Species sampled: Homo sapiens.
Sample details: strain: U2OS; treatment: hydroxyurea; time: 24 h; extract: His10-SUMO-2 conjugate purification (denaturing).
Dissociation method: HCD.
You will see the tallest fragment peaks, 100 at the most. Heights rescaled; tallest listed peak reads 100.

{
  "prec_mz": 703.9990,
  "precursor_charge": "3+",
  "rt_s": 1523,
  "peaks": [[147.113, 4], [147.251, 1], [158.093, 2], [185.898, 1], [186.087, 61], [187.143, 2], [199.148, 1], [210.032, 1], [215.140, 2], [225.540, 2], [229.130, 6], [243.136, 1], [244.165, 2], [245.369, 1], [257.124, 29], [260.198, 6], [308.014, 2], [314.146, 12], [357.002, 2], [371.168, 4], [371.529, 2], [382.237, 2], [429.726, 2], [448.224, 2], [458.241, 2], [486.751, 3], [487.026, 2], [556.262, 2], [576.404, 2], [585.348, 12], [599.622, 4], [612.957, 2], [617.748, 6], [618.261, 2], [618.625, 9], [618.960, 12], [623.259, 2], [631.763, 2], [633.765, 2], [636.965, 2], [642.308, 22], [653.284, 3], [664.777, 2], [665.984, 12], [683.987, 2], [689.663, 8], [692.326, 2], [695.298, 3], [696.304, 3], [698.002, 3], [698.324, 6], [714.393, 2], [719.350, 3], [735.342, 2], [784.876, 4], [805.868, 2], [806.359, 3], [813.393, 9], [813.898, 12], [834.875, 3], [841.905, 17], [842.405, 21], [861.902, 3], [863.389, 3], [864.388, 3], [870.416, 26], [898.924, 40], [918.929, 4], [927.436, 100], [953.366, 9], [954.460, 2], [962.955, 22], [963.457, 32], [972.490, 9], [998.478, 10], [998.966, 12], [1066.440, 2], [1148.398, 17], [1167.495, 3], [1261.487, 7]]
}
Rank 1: [+43.0058]-AAAGGGGGGGRYYGGGSEGGRAPK (0.99)
Modified residues: carbamylation on the N-terminus | Molecular formula: C86H132N32O31 | Monoisotopic mass: 2108.9736 Da | Cleavages seen: 15 of 23 | Order not shown by the fragments: G9-Y13, G16-S17, G19-A22
What each peak is:
y1	147.113
y2	244.165
y6	585.348
y7	714.393
y9++	429.726
y10++	458.241
y11	972.490
y11++	486.751
y16++	784.876
y17++	813.393
y18++	841.905
y19++	870.416
y20++	898.924
y21++	927.436
y21+++	618.625
y22++	962.955
y22+++	642.308
y23++	998.478
y23+++	665.984
b2	186.087
b3	257.124
b4	314.146
b5	371.168
y14-NH3++	719.350
y19-NH3++	861.902
y21-NH3++	918.929
b15-NH3++	618.261
a2	158.093
a3	229.130
precursor-H2O+++	698.002
precursor-NH3+++	698.324
y21+++ isotope	618.960
y17++ isotope	813.898
y18++ isotope	842.405
y22++ isotope	963.457